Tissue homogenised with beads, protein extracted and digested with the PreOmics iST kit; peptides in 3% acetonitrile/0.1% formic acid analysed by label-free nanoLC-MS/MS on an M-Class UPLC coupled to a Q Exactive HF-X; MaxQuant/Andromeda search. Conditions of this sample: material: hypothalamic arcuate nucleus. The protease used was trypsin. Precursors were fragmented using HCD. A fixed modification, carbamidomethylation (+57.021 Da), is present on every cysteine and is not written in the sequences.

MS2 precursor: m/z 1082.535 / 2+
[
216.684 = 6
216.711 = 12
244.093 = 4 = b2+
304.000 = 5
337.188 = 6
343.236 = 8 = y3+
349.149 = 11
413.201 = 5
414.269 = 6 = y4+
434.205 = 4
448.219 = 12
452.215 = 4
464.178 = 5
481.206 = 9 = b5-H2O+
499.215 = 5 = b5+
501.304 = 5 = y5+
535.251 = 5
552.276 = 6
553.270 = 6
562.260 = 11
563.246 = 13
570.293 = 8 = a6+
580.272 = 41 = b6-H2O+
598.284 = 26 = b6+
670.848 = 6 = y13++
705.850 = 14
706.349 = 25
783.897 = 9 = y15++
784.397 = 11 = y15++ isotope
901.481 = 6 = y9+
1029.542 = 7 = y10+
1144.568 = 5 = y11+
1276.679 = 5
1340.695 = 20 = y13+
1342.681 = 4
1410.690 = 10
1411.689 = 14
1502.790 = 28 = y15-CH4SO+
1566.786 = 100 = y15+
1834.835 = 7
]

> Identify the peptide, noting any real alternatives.
DQGPTVPEPVDQGPM[Oxidation]VSAPVK
Conf.: very strong

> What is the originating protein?
Microtubule associated protein 6 (MAP6, E1B919), residues 806 to 826.

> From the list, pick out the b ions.
b2, b5 and b6.

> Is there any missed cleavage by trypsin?
Missed sites: 0.